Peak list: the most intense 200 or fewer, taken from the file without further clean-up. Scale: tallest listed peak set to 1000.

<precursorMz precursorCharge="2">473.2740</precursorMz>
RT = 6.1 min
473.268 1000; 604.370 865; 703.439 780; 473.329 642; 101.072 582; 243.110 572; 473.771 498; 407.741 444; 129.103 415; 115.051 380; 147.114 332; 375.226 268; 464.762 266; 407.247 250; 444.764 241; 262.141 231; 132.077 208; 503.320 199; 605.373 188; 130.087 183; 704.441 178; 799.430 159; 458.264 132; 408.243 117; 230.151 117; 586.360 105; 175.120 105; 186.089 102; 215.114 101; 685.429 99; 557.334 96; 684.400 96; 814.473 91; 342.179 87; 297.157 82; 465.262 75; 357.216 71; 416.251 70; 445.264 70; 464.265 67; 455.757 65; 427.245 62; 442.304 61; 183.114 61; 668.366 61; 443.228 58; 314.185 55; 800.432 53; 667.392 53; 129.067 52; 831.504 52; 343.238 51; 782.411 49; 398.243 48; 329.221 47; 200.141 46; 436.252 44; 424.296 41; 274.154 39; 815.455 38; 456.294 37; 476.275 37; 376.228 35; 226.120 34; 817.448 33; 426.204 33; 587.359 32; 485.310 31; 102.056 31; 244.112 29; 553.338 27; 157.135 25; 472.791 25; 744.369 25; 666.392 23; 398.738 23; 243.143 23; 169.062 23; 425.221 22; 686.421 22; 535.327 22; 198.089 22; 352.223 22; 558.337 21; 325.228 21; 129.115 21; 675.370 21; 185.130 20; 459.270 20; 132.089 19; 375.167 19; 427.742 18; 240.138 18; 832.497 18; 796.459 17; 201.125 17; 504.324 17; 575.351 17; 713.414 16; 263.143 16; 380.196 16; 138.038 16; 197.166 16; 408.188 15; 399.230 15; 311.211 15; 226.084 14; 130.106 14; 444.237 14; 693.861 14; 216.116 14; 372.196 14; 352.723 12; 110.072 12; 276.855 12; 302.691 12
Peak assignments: y1 147.11, y2 262.14, y3 375.23, y4 503.32, y5 604.37, y5++ 302.69, y6 703.44, y6++ 352.22, y7 831.50, y7++ 416.25, y8++ 444.76, b2 115.05, b3 243.11, b4 342.18, b5 443.23, b8 799.43, y1-H2O 129.10, y1-NH3 130.09, y3-H2O 357.22, y4-H2O 485.31, y5-H2O 586.36, y6-H2O 685.43, y7-NH3 814.47, y7-H2O++ 407.25, y7-NH3++ 407.74, y8-NH3++ 436.25, b3-NH3 226.08, b5-H2O 425.22, b5-NH3 426.20, b7-H2O 666.39, b8-NH3 782.41, a3 215.11, a4 314.19, parent-H2O++ 464.27, parent-NH3++ 464.76, internal VT-H2O 183.11, internal GQ 186.09, internal VT 201.13, internal TK 230.15, internal VTK-H2O 311.21, internal TKL-H2O 325.23, internal VTK 329.22, internal TKL 343.24, internal VTKL 442.30, internal TKLD 458.26, immonium Q 101.07, y1-H2O isotope 130.11, a3 isotope 216.12, b3 isotope 244.11, y2 isotope 263.14, y6++ isotope 352.72, y3 isotope 376.23, y7-NH3++ isotope 408.24, y8++ isotope 445.26, internal TKLD isotope 459.27, parent-NH3++ isotope 465.26, y4 isotope 504.32, y5-H2O isotope 587.36, y5 isotope 605.37, y6 isotope 704.44, b8 isotope 800.43
Interpretation: GGQVTKLDK, probability 0.99
Mass error: +4.6 ppm
Share of listed intensity explained: 69%
Bond coverage: 8 of 8
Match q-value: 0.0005
Species: Acididesulfobacillus acetoxydans
Precursor neutral mass: 944.533 Da
Stretches of unproven order: none

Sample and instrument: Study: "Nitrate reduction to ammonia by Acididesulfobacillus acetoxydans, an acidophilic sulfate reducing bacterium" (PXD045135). Organism(s): Acididesulfobacillus acetoxydans. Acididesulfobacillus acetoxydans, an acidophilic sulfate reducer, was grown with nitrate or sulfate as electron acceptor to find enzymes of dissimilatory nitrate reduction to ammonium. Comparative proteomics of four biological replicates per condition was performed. Recorded for this sample: strain: DSM 29876; material: cells; medium: anoxic basal medium with glycerol and yeast extract; time: mid-exponential phase; treatment: sulfate as electron acceptor (20 mM sulfate). Proteolysis: trypsin. Instrument = Orbitrap Exploris 480; fragmentation = HCD.